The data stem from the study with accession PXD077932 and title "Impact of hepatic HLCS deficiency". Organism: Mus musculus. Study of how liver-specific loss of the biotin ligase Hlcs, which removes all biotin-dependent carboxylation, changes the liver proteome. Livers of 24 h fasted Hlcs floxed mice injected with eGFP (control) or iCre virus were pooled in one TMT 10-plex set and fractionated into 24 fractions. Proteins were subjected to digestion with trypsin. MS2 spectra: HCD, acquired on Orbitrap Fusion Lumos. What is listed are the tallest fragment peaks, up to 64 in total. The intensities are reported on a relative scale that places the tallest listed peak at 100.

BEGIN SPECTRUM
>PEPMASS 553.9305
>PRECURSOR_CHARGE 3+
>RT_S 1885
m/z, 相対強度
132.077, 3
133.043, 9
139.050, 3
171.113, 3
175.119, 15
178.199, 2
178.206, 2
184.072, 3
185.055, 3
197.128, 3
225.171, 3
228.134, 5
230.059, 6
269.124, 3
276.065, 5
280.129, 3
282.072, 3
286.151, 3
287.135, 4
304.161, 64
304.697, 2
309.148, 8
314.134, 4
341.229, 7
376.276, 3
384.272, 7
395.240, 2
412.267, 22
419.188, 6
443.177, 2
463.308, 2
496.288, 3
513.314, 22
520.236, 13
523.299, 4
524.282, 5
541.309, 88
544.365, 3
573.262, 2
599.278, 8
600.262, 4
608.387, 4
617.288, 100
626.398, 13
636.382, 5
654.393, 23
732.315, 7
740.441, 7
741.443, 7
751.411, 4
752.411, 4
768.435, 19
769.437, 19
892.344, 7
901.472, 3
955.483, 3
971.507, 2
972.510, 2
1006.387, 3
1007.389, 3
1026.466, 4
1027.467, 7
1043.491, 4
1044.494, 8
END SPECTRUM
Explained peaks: [(175.119, "y1 +R"), (304.161, "y2 +E"), (419.188, "y3 +D"), (520.236, "y4 +T"), (617.288, "y5 +P"), (309.148, "y5^2+"), (732.315, "y6 +D"), (892.344, "y7 +C[Carbamidomethyl]"), (1006.387, "y8 +N"), (341.229, "b3 +RIA"), (412.267, "b4 +A"), (541.309, "b5 +E"), (654.393, "b6 +L"), (768.435, "b7 +N"), (1043.491, "b9 +C[Carbamidomethyl]D"), (286.151, "y2-18"), (287.135, "y2-17"), (599.278, "y5-18"), (600.262, "y5-17"), (395.240, "b4-17"), (523.299, "b5-18"), (524.282, "b5-17"), (636.382, "b6-18"), (751.411, "b7-17"), (1026.466, "b9-17"), (384.272, "a4"), (513.314, "a5"), (626.398, "a6"), (740.441, "a7"), (228.134, "int LN"), (276.065, "int C[Carbamidomethyl]D"), (314.134, "int DPT"), (443.177, "int PTDE"), (133.043, "immonium C(cam)"), (769.437, "b7 13C"), (1007.389, "y8 13C")]
Match: RIAAELNC[Carbamidomethyl]DPTDER
Chance of being right: 0.99
Modifications: carbamidomethylation on C8
Elemental formula: C66H110N22O26S
Calculated monoisotopic mass: 1658.7682 Da
Explained intensity: 85%
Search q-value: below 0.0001
Source protein: Kynureninase (Kynu, Q9CXF0)
Protein positions: 15-28
Protein's organism: Mus musculus